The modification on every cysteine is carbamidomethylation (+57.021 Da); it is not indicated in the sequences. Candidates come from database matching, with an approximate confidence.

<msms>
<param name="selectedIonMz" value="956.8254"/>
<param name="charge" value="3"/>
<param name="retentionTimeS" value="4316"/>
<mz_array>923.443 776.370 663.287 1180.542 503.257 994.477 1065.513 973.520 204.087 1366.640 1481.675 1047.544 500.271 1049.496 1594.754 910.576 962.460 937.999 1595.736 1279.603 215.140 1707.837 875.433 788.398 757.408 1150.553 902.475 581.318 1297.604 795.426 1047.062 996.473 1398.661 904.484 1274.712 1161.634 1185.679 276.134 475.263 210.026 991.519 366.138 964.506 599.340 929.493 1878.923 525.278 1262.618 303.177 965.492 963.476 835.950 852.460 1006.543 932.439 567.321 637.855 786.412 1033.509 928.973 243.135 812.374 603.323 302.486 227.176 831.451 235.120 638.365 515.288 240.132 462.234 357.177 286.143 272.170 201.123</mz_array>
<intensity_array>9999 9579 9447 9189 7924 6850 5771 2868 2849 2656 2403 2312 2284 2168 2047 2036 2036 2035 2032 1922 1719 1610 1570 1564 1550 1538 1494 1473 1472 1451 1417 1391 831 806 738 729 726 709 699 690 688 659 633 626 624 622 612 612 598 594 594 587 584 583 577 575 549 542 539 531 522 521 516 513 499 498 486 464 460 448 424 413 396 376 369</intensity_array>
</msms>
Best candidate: LEKEVGTPHGIILDSVDAAFICPGSSR, 0.99
Chemical formula: C125H202N34O41S | Calculated monoisotopic mass: 2867.4487 Da | Explained intensity: 71% | Bond coverage: 17 of 26 | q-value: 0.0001 | Neutral mass: 2867.454 Da | Residues whose order the peaks leave open: L1-E2, K3-E4, G6-T7, P8-H9, G10-I11, P23-R27
Peak assignments: 215.140 -> a2, 227.176 -> int(II), 235.120 -> int(PH), 243.135 -> b2, 357.177 -> int(VDAA), 500.271 -> b4, 503.257 -> y5, 581.318 -> b11(2+), 599.340 -> b5, 637.855 -> b12(2+), 663.287 -> y6, 757.408 -> b7, 776.370 -> y7, 795.426 -> b15(2+), 835.950 -> b16-H2O(2+), 902.475 -> b17(2+), 923.443 -> y8, 929.493 -> b18-NH3(2+), 937.999 -> b18(2+), 964.506 -> b19-H2O(2+), 973.520 -> b19(2+), 991.519 -> b9, 994.477 -> y9, 1047.062 -> b20(2+), 1065.513 -> y10, 1161.634 -> b11, 1180.542 -> y11, 1274.712 -> b12, 1279.603 -> y12, 1366.640 -> y13, 1481.675 -> y14, 1594.754 -> y15, 1707.837 -> y16

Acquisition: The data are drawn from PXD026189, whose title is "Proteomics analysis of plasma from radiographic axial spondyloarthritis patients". Taxon: Homo sapiens. Sample conditions: material: depleted plasma; treatment: adalimumab; clinical group: axial spondyloarthritis, non-responder. Digestion protease: trypsin. The measurements were made on Q Exactive HF.